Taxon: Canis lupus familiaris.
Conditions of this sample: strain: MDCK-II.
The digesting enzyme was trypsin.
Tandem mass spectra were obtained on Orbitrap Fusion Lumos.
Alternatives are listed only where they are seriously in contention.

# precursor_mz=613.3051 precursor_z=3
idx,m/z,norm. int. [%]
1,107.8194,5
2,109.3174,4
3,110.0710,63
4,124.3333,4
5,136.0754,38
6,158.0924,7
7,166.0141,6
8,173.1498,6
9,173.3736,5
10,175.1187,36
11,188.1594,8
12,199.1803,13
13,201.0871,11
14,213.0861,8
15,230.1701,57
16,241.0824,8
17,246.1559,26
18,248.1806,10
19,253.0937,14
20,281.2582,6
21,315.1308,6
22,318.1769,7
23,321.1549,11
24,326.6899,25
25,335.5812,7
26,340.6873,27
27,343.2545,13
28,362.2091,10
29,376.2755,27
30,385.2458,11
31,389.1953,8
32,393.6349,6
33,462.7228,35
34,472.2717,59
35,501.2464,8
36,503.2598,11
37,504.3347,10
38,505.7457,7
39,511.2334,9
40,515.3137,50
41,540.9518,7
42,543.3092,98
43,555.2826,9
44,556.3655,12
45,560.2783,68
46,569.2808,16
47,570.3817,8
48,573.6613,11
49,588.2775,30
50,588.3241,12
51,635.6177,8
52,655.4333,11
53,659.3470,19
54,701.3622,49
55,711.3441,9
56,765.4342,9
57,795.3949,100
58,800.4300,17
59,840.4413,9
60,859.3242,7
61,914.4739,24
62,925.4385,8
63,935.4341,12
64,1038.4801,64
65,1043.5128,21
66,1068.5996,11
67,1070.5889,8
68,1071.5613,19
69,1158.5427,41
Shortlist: {"(tmt)-AGNAHDENVLSYYR": 0.99}
Theoretical neutral mass: 1836.8958 Da; Share of listed intensity explained: 68%; Cleavages seen: 10 of 13; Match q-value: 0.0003
Annotation: 175.1187 is y1 +R | 501.2464 is y3 +YY | 588.2775 is y4 +S | 701.3622 is y5 +L | 800.4300 is y6 +V | 914.4739 is y7 +N | 1043.5128 is y8 +E | 1158.5427 is y9 +D | 472.2717 is b3 +(tmt)-AGN | 543.3092 is b4 +A | 340.6873 is b5²⁺ +H | 795.3949 is b6 +D | 462.7228 is b7²⁺ +E | 1038.4801 is b8 +N | 569.2808 is b9²⁺ +V | 158.0924 is y1-NH3 | 321.1549 is y2-NH3 | 389.1953 is b6-H2O²⁺ | 511.2334 is b8-NH3²⁺ | 560.2783 is b9-H2O²⁺ | 515.3137 is a4 | 253.0937 is int. HD | 110.0710 is imm H | 136.0754 is imm Y | 230.1701 is tag ion